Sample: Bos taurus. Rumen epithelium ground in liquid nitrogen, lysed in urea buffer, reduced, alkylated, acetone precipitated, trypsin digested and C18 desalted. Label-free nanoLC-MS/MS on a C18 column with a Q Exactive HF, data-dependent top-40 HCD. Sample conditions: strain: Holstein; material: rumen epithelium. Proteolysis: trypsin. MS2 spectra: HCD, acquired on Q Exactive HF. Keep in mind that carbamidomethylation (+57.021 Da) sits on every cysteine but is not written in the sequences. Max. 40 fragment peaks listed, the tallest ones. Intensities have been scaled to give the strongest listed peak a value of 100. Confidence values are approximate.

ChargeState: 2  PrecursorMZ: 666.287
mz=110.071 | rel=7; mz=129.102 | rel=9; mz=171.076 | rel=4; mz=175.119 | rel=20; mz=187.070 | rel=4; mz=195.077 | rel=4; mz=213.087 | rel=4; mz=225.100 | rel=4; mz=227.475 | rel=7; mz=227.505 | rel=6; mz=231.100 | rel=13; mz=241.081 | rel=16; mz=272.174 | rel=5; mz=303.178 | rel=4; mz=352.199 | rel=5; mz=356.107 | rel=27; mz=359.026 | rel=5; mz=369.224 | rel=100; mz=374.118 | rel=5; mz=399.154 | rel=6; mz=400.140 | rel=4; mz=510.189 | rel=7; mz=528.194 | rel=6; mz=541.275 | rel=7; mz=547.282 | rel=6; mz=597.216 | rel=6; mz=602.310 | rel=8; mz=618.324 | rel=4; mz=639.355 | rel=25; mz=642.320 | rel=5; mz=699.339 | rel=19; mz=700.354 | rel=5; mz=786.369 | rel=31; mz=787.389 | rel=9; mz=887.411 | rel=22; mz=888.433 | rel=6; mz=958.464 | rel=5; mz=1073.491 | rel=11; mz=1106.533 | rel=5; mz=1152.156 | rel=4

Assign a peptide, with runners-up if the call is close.
EEDATSGTGDPPR
Confidence in the match: very strong, 99%

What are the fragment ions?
{"y1": 175.119, "int(DA)": 187.070, "int(DP)": 213.087, "a2": 231.100, "b2-H2O": 241.081, "y2": 272.174, "y3-NH3": 352.199, "b3-H2O": 356.107, "y3": 369.224, "b3": 374.118, "b5-H2O": 528.194, "y5": 541.275, "y6": 642.320, "y7": 699.339, "y8": 786.369, "y9": 887.411, "y10": 958.464, "y11": 1073.491}

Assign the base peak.
m/z 369.224, ion y3, the last 3 residues (PPR), charge 1+.

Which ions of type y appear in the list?
y1, y2, y3, y5, y6, y7, y8, y9, y10 and y11.

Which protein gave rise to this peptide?
Ubiquitin carboxyl-terminal hydrolase (USP5, F1N3P2), residues 81 to 93.

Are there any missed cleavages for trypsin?
None were missed.